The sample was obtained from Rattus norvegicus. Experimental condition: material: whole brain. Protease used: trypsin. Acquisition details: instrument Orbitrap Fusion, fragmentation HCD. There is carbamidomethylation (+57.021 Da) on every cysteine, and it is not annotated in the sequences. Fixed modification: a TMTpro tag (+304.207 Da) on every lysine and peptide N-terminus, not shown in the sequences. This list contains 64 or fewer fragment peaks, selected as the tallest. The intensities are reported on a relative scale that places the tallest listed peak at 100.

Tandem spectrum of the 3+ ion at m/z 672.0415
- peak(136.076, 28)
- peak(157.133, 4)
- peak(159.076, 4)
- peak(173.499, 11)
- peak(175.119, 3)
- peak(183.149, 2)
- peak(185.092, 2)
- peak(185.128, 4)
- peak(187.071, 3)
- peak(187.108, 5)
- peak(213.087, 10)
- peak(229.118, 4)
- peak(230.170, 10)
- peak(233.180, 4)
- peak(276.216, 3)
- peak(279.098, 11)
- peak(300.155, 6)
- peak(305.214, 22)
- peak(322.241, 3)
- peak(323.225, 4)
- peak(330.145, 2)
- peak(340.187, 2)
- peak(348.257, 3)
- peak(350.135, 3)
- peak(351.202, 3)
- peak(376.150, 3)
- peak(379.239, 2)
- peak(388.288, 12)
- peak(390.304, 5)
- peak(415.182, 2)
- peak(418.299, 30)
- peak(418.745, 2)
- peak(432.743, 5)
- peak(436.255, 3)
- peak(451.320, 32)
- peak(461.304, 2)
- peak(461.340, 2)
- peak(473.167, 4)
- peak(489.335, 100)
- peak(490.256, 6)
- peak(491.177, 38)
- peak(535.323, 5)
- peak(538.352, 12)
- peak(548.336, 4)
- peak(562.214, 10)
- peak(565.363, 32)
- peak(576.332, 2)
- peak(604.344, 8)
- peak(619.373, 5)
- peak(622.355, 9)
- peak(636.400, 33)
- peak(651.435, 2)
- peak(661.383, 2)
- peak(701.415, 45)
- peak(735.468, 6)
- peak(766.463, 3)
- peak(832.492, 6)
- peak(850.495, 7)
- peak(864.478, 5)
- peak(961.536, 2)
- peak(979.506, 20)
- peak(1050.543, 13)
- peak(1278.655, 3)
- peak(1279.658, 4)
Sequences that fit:
  MVSPIESAEDLSK	90%
Modifications: only the fixed ones
Error: +3.8 ppm
Cleavages seen: 9 of 12
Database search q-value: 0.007
Source protein: Glutamate receptor 2 (Gria2, P19491)
Taxon: Rattus norvegicus
Peak assignments: 451.320: y1+ | 538.352: y2+ | 651.435: y3+ | 766.463: y4+ | 436.255: b1+ | 535.323: b2+ | 622.355: b3+ | 832.492: b5+ | 961.536: b6+ | 604.344: b3-H2O+ | 305.214: tag ion
Probably mixed in: LAPDYDALDVANK (3+), giving 489.335: b2+ | 565.363: y2+ | 636.400: y3+ | 701.415: b4+ | 735.468: y4+ | 850.495: y5+ | 864.478: b5+ | 979.506: b6+ | 1050.543: b7+ | 1278.655: b9+